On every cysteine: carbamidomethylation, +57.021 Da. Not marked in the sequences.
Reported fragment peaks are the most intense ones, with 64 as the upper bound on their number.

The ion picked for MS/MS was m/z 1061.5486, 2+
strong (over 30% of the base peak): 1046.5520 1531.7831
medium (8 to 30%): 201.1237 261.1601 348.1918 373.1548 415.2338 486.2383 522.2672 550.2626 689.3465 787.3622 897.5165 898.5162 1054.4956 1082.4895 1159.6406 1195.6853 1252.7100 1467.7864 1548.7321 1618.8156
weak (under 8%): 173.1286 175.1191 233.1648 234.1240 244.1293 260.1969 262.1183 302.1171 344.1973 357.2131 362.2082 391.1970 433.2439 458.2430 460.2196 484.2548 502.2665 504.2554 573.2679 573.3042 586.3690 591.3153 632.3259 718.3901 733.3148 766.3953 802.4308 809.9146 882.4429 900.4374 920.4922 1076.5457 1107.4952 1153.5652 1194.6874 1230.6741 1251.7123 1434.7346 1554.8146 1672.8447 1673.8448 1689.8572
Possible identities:
- FLTAASPGM[+15.9949]AIPFLGGAEDIK | very strong, 99%
Modified residues: oxidation on M9
Monoisotopic mass: 2121.0816 Da
Matched intensity: 54%
Backbone bonds with an ion: 13 of 20
From protein: Hydroperoxy fatty acid reductase gpx1 (gpx1, P74250)
Location: 114-134
Protein's organism: Synechocystis sp.
Stretches of unproven order: F1-L2, G8-M9, P12-F13, G16-D19, I20-K21
Fragment annotation:
a2: 233.1648
internal-TAA: 244.1293
y2: 260.1969
b2: 261.1601
internal-PGM[+15.9949]: 302.1171
b3-H2O: 344.1973
y3-H2O: 357.2131
b3: 362.2082
internal-PGM[+15.9949]A: 373.1548
b4-H2O: 415.2338
b4: 433.2439
internal-PGM[+15.9949]AI: 486.2383
b6-H2O: 573.3042
b6: 591.3153
y6: 632.3259
y7: 689.3465
y15^2: 766.3953
y8: 802.4308
y16^2: 809.9146
y10: 1046.5520
b11: 1076.5457
y11: 1159.6406
y12: 1230.6741
y14: 1434.7346
y15-CH4SO: 1467.7864
y15: 1531.7831
y16-CH4SO: 1554.8146
y17: 1689.8572

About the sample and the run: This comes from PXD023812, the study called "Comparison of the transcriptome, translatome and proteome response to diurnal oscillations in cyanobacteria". The sample analysed here came from Synechocystis sp. PCC 6803 substr. GT-I. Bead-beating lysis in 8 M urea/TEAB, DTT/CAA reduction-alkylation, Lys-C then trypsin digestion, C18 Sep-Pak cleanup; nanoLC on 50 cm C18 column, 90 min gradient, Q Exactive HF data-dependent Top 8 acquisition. Experimental condition: strain: PCC 6803 substrain GT-I; material: cells; medium: BG-11; setting: turbidostat photobioreactor, artificial day-night light regime, 7% CO2. Proteolysis was carried out with trypsin. Recorded with HCD fragmentation (instrument: Q Exactive HF).